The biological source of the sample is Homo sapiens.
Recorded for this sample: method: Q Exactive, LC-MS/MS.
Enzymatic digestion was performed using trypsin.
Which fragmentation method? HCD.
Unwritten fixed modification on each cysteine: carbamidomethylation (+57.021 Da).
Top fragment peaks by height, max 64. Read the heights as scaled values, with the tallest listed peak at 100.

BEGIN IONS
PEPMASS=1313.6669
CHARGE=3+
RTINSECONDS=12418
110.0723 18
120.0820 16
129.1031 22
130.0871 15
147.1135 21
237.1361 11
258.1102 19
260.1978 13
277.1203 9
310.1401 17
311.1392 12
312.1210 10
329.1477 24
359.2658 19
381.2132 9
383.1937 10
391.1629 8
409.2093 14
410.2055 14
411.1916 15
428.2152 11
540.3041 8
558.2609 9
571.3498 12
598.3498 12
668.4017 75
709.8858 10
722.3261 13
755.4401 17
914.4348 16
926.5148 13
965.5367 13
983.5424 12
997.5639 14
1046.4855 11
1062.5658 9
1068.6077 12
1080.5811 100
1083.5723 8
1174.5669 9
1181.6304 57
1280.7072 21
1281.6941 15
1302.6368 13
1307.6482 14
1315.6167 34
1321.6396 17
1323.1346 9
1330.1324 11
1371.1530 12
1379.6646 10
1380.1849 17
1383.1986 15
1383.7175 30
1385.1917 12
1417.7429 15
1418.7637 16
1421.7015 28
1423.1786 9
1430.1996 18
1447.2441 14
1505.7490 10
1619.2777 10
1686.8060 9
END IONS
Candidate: QEAVFENLDKPGETQVISYEMLHVTPPMSPPDVLK
Confidence: 99%
Other possibilities: none in contention
Modified residues: none
Molecular formula: C176H276N42O56S2
Calculated mass: 3937.9482 Da
Precursor mass error: +7.8 ppm
Explained intensity: 73%
Backbone bonds with an ion: 17 of 34
Neutral mass: 3937.979 Da
Matched peaks:
  147.1135 y1
  260.1978 y2
  359.2658 y3
  571.3498 y5
  668.4017 y6
  755.4401 y7
  983.5424 y9
  1080.5811 y10
  1181.6304 y11
  1280.7072 y12
  1417.7429 y13
  1383.1986 y25++
  1447.2441 y26++
  258.1102 b2
  329.1477 b3
  428.2152 b4
  1046.4855 b9
  1174.5669 b10
  1686.8060 b15
  1330.1324 b23++
  1379.6646 b24++
  1430.1996 b25++
  129.1031 y1-H2O
  130.0871 y1-NH3
  1062.5658 y10-H2O
  311.1392 b3-H2O
  312.1210 b3-NH3
  410.2055 b4-H2O
  411.1916 b4-NH3
  558.2609 b5-NH3
  914.4348 b8-NH3
  1321.6396 b23-NH3++
  1371.1530 b24-NH3++
  1421.7015 b25-NH3++
  1307.6482 precursor-H2O+++
  237.1361 HV internal
  277.1203 FE internal
  310.1401 PPD internal
  391.1629 FEN internal
  409.2093 PPDV internal
  110.0723 immonium H
  120.0820 immonium F